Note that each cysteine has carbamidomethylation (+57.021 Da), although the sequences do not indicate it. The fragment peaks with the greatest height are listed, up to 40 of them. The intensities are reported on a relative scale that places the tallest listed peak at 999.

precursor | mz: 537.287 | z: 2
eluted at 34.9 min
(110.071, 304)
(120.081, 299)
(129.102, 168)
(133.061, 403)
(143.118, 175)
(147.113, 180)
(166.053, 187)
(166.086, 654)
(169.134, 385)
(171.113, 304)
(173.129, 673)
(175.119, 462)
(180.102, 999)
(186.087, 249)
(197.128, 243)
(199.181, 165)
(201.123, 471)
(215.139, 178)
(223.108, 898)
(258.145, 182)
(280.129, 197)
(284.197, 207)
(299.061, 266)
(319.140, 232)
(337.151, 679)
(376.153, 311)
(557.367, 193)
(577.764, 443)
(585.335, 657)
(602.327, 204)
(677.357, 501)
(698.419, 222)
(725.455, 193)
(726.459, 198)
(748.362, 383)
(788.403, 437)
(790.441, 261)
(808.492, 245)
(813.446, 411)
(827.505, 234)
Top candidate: IM[+15.9949]DLPAEIR (0.90)
Modifications: oxidation on M2
Elemental formula: C46H80N12O15S
From protein: Long-chain-fatty-acid--CoA ligase FadD13 (fadD12, O06831)
Stretches of unproven order: I1-M2, P5-I8
Explained peaks:
585.335: y5
175.119: y1
813.446: y7
376.153: b3
197.128: b2-CH4SO
698.419: y6

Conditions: The study's record names Homo sapiens and Mycobacterium tuberculosis H37Rv. Digestion of the proteins employed trypsin. Acquisition was done on Q Exactive HF-X.